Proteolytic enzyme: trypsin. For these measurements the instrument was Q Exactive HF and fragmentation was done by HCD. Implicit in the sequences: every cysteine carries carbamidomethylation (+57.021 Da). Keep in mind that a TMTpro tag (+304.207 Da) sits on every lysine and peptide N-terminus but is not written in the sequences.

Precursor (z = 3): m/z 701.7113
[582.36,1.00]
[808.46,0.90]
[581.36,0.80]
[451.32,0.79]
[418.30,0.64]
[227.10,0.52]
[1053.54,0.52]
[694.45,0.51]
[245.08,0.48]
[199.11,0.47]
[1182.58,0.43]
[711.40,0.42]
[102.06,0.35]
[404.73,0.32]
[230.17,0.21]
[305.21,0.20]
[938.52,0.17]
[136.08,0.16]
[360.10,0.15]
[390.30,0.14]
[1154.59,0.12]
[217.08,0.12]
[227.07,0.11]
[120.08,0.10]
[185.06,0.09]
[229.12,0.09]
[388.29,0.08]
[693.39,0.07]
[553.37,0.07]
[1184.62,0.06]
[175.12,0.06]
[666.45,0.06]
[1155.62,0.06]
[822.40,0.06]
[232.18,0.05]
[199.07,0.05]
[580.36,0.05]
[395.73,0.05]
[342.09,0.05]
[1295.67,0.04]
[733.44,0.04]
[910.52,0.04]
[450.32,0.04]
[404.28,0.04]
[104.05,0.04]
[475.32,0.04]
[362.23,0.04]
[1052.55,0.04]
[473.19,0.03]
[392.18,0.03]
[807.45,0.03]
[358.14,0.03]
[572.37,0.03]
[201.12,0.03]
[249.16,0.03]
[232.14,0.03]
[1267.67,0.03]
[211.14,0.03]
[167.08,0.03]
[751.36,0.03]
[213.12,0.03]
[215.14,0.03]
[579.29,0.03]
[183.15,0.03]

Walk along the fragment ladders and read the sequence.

The uncharged mass of the precursor at m/z 701.7113 (3+) is 2102.112 Da.

In the y series, reading runs from the C-terminus and begins at water plus a proton (19.018):
y1 451.32: +432.30 = K(+304.21)
y2 582.36: +131.04 = M
y3 711.40: +129.04 = E
y4 808.46: +97.06 = P
Delta mass, final y ion to intact peptide (MH+): 1294.66 = a gap that this step does not resolve

From the N-terminus, the b series, with one proton (1.007) as its origin:
b1 418.30: +417.29 = L/I with the terminal +304.21
b2 581.36: +163.06 = Y
b3 694.45: +113.09 = L/I
b5 938.52: +244.07 = tentatively D + E, or M(+15.99) + P, order unknown
b6 1053.54: +115.02 = D
b7 1182.58: +129.04 = E
b8 1295.67: +113.09 = L/I

Reading, N- to C-terminus: LYL<244.07>DELPEMK (unresolved stretches are given as masses). Any L could be I.

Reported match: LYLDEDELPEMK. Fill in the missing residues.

244.07: DE, 244.070 by calculation
The whole peptide comes to 2102.110 Da, against 2102.112 measured.

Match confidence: high, 99%
Fragment assignments: 451.32 (y1) | 582.36 (y2) | 711.40 (y3) | 808.46 (y4) | 404.73 (y4^2) | 418.30 (b1) | 581.36 (b2) | 694.45 (b3) | 938.52 (b5) | 1053.54 (b6) | 1182.58 (b7) | 1295.67 (b8) | 693.39 (y3-H2O) | 395.73 (y4-H2O^2) | 390.30 (a1) | 553.37 (a2) | 666.45 (a3) | 910.52 (a5) | 1154.59 (a7) | 1267.67 (a8) | 183.15 (internal LP-CO) | 199.11 (internal PE-CO) | 201.12 (internal LD-CO) | 211.14 (internal LP) | 217.08 (internal DE-CO) | 227.07 (internal DE-H2O) | 227.10 (internal PE) | 229.12 (internal LD) | 245.08 (internal DE) | 342.09 (internal DED-H2O) | 358.14 (internal PEM) | 360.10 (internal DED) | 392.18 (internal YLD) | 473.19 (internal LDED) | 102.06 (Imm-E) | 104.05 (Imm-M) | 136.08 (Imm-Y) | 305.21 (cleaved tag)